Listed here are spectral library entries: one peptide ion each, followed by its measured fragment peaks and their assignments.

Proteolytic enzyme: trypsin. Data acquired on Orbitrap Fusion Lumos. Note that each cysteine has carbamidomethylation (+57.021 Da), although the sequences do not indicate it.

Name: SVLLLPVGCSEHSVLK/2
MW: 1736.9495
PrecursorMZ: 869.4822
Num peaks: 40
159.113 66 a2+
169.134 35
187.108 236 b2+
199.181 54 internal-LL-CO
227.176 91 internal-LL
255.170 70
282.182 69 b3-H2O+
296.197 31
300.192 622 b3+
368.255 35
385.282 62 a4+
395.266 61 b4-H2O+
413.276 154 b4+
446.298 34 y4+
583.356 95 y5+
630.253 40 internal-PVGCSE
658.227 33
739.309 104
757.294 47
767.315 143
799.431 37 y7+
826.353 38
836.337 110
854.346 186
907.412 29
925.422 51
935.404 138
953.415 184
959.463 31 y8+
1016.484 229 y9+
1038.502 34
1048.488 47
1066.498 203
1084.511 34
1115.552 85 y10+
1179.585 30
1194.594 119 y11-H2O+
1212.603 999 y11+
1325.691 154 y12+
1438.767 32 y13+
Match probability: 99%

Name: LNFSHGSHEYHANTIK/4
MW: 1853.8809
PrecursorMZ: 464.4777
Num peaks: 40
175.118 151
183.111 191
225.097 189
228.133 161 b2+
234.122 316
278.152 382
290.130 392
318.127 165
361.024 389
431.085 186
447.200 159
475.284 169 y4+
531.283 194
539.235 138
546.320 355 y5+
555.320 252
630.323 300
683.375 512 y6+
711.279 191
725.423 161
743.410 192
830.439 279
846.435 393 y7+
896.351 340
909.409 143
975.477 136 y8+
979.391 137
1116.448 255
1134.460 158
1168.468 173
1203.488 360
1256.590 639 y11+
1267.522 220
1350.557 189
1393.647 999 y12+
1464.602 255
1480.667 429
1480.689 174 y13+
1627.743 208 y14+
1724.753 166 y15-NH3+
Match probability: 99%